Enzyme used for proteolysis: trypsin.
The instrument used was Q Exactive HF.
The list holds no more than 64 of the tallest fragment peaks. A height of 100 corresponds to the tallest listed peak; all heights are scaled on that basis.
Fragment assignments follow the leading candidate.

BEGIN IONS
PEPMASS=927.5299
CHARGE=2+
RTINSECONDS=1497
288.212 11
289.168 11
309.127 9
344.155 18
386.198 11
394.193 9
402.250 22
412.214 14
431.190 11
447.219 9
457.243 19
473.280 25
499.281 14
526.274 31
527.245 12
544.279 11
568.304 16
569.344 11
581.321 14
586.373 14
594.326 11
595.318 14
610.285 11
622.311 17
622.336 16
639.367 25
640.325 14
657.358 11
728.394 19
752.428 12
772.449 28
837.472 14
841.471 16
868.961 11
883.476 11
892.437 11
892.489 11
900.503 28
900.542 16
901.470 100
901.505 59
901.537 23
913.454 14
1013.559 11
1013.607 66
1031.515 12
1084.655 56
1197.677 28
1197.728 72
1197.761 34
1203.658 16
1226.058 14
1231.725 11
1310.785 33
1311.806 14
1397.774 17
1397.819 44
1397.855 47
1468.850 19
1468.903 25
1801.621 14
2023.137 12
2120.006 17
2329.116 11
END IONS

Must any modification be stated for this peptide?
No, nothing to report.

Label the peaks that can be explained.
y3	402.250
y4	473.280
y5	586.373
y6	772.449
y7	900.503
y8	1013.607
y10	1197.728
y11	1310.785
y12	1397.819
y13	1468.850
b4	386.198
b5	457.243
b6	544.279
b7	657.358
b9	841.471
y5-NH3	569.344
y7-NH3	883.476
b6-NH3	527.245
b7-NH3	640.325
b8-H2O	752.428
SNAA internal	344.155

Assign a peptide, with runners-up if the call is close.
{"ISNAASIIALQWLALNR": 0.99}

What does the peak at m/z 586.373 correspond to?
The signal at m/z 586.373 corresponds to y5, namely the last 5 residues (LALNR), charge 1+.

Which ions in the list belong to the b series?
b4, b5, b6, b7 and b9.

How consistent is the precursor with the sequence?
Calculated m/z: 927.5334; error: -3.8 ppm.

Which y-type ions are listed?
y3, y4, y5, y6, y7, y8, y10, y11, y12 and y13.